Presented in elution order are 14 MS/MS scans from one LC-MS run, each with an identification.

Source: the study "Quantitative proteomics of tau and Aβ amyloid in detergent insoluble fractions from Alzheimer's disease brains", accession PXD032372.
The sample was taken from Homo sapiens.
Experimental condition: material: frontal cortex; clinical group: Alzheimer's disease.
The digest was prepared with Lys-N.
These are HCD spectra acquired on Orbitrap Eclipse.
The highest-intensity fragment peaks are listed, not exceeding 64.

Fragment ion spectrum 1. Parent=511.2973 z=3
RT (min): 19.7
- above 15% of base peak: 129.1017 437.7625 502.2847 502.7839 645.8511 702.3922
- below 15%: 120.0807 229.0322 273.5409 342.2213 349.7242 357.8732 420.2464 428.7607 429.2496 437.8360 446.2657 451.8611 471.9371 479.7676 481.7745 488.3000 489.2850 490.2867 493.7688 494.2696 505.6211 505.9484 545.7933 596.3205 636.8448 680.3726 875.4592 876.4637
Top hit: KLVTSKGDKELRTG
Confidence: 99%
Interpreted peaks:
429.2496,y4-NH3
446.2657,y4
493.7688,y9-NH3++
502.2847,y9++
505.6211,precursor-NH3+++
545.7933,y10++
596.3205,y11++
636.8448,y12-H2O++
645.8511,y12++
702.3922,y13++
875.4592,y8

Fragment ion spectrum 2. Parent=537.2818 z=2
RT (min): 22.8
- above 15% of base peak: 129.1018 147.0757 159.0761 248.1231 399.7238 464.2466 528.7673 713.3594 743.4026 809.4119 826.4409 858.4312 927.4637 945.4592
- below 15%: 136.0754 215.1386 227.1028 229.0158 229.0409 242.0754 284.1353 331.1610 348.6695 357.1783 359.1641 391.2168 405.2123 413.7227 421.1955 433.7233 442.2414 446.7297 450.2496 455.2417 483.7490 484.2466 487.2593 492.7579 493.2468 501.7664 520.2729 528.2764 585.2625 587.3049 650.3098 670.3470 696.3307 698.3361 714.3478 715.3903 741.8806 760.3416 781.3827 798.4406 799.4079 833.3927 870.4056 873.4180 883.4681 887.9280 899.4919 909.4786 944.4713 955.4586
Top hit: KSDRPELTGA
Confidence: 99%
Interpreted peaks:
147.0757,y2
159.0761,int(TG)
215.1386,int(LT)
227.1028,int(PE)
248.1231,y3
331.1610,b3
348.6695,b6-NH3++
357.1783,b6++
359.1641,int(SDR)
405.2123,b7-NH3++
413.7227,b7++
455.2417,b8-H2O++
464.2466,b8++
483.7490,b9-H2O++
484.2466,b9-NH3++
487.2593,b4
492.7579,b9++
528.2764,precursor-H2O++
528.7673,precursor-NH3++
587.3049,y6
696.3307,b6-NH3
713.3594,b6
743.4026,y7
798.4406,a7
809.4119,b7-NH3
826.4409,b7
858.4312,y8
909.4786,b8-H2O
945.4592,y9

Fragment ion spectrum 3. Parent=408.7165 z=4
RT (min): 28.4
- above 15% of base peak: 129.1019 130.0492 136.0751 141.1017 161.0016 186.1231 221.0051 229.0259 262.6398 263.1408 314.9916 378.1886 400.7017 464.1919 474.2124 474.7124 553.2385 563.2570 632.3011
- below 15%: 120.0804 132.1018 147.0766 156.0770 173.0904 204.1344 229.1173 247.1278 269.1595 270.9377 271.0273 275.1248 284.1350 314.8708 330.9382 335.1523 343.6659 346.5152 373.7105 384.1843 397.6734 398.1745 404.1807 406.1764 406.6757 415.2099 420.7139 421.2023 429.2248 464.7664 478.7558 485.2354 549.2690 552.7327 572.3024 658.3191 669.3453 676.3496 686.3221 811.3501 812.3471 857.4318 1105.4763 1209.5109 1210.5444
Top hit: KGRIC(cam)NQVLVC(cam)ER
Confidence: 90%
Interpreted peaks:
186.1231,b2
420.7139,b7-NH3++
429.2248,b7++
464.1919,y3
478.7558,b8++
563.2570,y4
676.3496,y5
857.4318,b7

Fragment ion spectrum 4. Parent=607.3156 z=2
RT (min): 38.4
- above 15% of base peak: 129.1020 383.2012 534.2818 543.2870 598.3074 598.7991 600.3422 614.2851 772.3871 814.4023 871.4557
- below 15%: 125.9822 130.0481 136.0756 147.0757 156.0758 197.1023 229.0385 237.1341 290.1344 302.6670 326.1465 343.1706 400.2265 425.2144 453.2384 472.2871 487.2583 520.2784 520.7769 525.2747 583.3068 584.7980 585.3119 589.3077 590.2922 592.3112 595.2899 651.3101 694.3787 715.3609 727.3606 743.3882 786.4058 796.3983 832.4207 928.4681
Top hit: (ac)-SGRVGDLSPRQ
Confidence: 99%
Interpreted peaks:
130.0481,b1
147.0757,y1
326.1465,b3-NH3
343.1706,b3
383.2012,y3-NH3
400.2265,y3
425.2144,b4-NH3
487.2583,y4
525.2747,b10-H2O++
534.2818,b10++
583.3068,y5-NH3
598.3074,precursor-H2O++
598.7991,precursor-NH3++
600.3422,y5
614.2851,b6
715.3609,y6
727.3606,b7
772.3871,y7
786.4058,a8
796.3983,b8-H2O
814.4023,b8
871.4557,y8

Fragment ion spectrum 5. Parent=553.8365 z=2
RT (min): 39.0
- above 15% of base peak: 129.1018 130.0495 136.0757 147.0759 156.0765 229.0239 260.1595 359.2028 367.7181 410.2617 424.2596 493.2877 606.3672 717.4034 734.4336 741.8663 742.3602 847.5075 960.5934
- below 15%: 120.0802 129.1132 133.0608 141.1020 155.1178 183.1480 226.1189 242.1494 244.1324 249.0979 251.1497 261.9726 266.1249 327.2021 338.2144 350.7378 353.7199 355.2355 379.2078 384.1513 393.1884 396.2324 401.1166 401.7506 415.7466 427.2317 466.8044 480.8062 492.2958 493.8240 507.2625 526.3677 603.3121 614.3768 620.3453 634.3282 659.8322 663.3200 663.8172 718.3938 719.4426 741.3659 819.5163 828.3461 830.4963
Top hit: KVQHIQLLQ
Confidence: 99%
Interpreted peaks:
130.0495,y1-NH3
147.0759,y1
242.1494,y2-H2O
251.1497,int(HI)
260.1595,y2
266.1249,int(QH)
338.2144,b3-H2O
355.2355,y3-H2O
359.2028,b6-NH3++
367.7181,b6++
379.2078,int(QHI)
415.7466,b7-NH3++
424.2596,b7++
480.8062,b8++
493.2877,b4
507.2625,int(QHIQ)
606.3672,b5
614.3768,y5
717.4034,b6-NH3
734.4336,b6
819.5163,a7
830.4963,b7-NH3
847.5075,b7
960.5934,b8

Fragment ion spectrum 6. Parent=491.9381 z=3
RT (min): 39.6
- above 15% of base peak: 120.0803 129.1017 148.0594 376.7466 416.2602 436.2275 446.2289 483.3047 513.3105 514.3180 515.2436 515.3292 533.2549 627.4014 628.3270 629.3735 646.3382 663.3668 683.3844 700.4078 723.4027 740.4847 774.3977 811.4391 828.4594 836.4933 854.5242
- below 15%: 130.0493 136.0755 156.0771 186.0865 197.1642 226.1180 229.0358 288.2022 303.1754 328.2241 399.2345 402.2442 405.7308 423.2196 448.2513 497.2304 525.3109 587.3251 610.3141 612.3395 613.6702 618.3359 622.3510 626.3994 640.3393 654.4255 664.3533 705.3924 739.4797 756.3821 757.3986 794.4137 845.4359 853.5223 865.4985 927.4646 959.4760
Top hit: KSTESLQANVQRL
Confidence: 99%
Interpreted peaks:
186.0865,int(AN)
288.2022,y2
399.2345,y3-NH3
416.2602,y3
423.2196,b8++
515.2436,b5-H2O
515.3292,y4
533.2549,b5
612.3395,y5-NH3
628.3270,b6-H2O
629.3735,y5
646.3382,b6
664.3533,y12-H2O++
683.3844,y6-NH3
700.4078,y6
756.3821,b7-H2O
774.3977,b7
811.4391,y7-NH3
828.4594,y7
845.4359,b8
959.4760,b9

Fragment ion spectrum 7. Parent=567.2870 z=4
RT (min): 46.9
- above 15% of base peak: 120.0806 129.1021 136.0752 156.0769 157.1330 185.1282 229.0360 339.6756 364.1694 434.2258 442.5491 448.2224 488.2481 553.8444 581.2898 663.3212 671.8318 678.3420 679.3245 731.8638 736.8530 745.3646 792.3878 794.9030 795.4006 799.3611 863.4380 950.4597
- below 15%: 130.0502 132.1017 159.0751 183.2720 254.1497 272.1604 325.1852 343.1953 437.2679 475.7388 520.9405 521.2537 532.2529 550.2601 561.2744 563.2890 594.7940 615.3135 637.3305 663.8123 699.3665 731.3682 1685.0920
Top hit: KEALEQKDREDFVPFTGEK
Confidence: 90%
Interpreted peaks:
120.0806,immonium F
129.1021,y1-H2O
339.6756,y6++
434.2258,y4
448.2224,b11+++
563.2890,y5-H2O
581.2898,y5
663.3212,b11-NH3++
671.8318,b11++
678.3420,y6
699.3665,b6
736.8530,b12-NH3++
745.3646,b12++
794.9030,b13++
795.4006,b13++ isotope

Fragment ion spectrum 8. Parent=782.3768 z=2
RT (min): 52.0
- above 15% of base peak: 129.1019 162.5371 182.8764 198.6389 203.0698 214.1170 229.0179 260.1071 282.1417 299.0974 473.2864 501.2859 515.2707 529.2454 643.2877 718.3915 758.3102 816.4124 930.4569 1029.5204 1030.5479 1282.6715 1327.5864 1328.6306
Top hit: KLC(cam)VPAM(ox)NVNDSVT
Confidence: 90%
Interpreted peaks:
501.2859,b4
515.2707,b9++
529.2454,int(PAM(ox)NV)
643.2877,int(PAM(ox)NVN)
816.4124,b7
930.4569,b8
1029.5204,b9

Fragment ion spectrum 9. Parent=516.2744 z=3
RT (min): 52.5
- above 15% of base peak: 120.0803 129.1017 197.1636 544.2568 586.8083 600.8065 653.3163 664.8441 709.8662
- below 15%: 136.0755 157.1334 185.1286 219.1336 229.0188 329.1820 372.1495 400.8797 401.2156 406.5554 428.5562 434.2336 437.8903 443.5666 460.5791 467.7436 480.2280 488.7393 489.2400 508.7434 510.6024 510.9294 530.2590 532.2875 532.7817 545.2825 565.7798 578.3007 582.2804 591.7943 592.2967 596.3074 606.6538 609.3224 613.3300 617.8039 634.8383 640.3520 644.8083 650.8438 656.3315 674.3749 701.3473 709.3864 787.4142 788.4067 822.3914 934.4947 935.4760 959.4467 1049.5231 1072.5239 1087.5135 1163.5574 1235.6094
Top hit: KLAANDFFRHQLS
Confidence: 99%
Interpreted peaks:
120.0803,immonium F
157.1334,int(LA-CO)
185.1286,int(LA)
219.1336,y2
329.1820,y3-H2O
372.1495,int(AAND)
467.7436,y7++
510.6024,precursor-NH3+++
532.2875,b9++
582.2804,y9++
592.2967,b10-NH3++
596.3074,b6-NH3
600.8065,b10++
613.3300,b6
617.8039,y10++
640.3520,y5
644.8083,y11-NH3++
653.3163,y11++
656.3315,b11-NH3++
664.8441,b11++
701.3473,y12-NH3++
709.8662,y12++
787.4142,y6
934.4947,y7
1049.5231,y8
1163.5574,y9

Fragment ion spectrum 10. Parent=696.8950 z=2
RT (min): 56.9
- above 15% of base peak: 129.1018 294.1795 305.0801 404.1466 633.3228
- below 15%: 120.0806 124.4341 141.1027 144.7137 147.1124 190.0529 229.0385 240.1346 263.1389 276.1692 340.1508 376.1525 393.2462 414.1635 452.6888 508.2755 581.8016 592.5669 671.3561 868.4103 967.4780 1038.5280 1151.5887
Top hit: KLLAVSDRYLGTG
Confidence: 90%
Interpreted peaks:
868.4103,y8
967.4780,y9
1038.5280,y10
1151.5887,y11

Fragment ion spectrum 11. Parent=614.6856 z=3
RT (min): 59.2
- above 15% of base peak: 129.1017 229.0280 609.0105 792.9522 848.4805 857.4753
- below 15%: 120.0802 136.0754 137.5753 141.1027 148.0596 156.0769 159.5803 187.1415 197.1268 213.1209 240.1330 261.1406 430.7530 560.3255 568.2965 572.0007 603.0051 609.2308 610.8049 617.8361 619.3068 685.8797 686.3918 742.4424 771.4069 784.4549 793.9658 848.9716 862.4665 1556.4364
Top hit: KETLQNVRTRLEILE
Confidence: 90%
Interpreted peaks:
148.0596,y1
240.1330,b2-H2O
261.1406,y2
609.0105,precursor-NH3+++
685.8797,y11++
742.4424,y12++
784.4549,y13-NH3++
792.9522,y13++
848.4805,y14-H2O++
848.9716,y14-NH3++
857.4753,y14++

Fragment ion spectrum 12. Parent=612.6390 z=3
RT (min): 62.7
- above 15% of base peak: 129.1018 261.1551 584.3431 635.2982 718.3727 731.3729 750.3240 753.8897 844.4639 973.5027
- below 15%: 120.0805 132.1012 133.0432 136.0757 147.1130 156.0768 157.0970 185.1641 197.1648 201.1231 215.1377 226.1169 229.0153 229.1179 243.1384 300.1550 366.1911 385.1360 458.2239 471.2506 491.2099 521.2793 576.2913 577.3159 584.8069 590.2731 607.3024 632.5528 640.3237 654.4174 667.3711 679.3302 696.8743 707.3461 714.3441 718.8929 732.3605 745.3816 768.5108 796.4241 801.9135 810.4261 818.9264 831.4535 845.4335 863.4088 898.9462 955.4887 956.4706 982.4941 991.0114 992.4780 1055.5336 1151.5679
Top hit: KLDNLM(ox)LELDGTENKS
Confidence: 90%
Interpreted peaks:
366.1911,b6++
471.2506,b4
584.3431,b5
635.2982,y6
667.3711,b6-CH4SO
714.3441,b6-NH3
731.3729,b6
750.3240,y7
844.4639,b7
863.4088,y8
955.4887,b8-H2O
956.4706,b8-NH3
973.5027,b8
Likely also present: KLVEALC(cam)AEHQINLIKVDDNK, 4+, precursor 613.33. Ions: y1 147.1130, y2 261.1551, y4 491.2099, y5 590.2731, b6 654.4174, y6 718.3727, y7 831.4535

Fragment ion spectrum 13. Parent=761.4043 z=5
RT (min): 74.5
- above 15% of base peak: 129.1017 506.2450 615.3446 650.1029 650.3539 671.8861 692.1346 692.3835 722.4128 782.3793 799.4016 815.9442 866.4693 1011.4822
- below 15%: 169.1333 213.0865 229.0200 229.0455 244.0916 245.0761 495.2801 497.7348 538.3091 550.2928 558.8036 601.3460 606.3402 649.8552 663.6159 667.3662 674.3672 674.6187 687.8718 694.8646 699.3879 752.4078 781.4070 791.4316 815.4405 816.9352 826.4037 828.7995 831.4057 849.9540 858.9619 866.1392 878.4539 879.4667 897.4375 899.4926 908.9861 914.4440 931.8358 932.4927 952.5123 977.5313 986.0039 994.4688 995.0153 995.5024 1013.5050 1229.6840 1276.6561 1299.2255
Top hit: KSTTLRVDQSILTGESVSVIKHTDPVPDPRAVNQD
Confidence: 90%
Interpreted peaks:
213.0865,int(DP)
244.0916,y2-H2O
245.0761,y2-NH3
497.7348,y9-NH3++
506.2450,y9++
538.3091,int(PRAVN)
550.2928,b10-NH3++
558.8036,b10++
606.3402,b11-H2O++
615.3446,b11++
671.8861,b12++
722.4128,b13++
782.3793,y7-NH3
799.4016,y7
815.4405,b15++
815.9442,b15++ isotope
849.9540,b16-H2O++
858.9619,b16++
866.1392,b24+++
866.4693,b24+++ isotope
899.4926,b17-H2O++
914.4440,y8
986.0039,y18-NH3++
994.4688,y9-NH3
1011.4822,y9
1229.6840,b11

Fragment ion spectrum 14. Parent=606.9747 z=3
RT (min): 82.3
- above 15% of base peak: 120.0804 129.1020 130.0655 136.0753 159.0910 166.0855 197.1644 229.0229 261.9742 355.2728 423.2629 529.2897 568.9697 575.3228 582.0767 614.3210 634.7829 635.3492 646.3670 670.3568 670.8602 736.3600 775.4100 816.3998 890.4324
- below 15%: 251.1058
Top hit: KILAC(cam)DDLDEAARMVV
Confidence: 90%
Interpreted peaks:
355.2728,b3
575.3228,y5
646.3670,y6
736.3600,b13++
775.4100,y7
816.3998,b7
890.4324,y8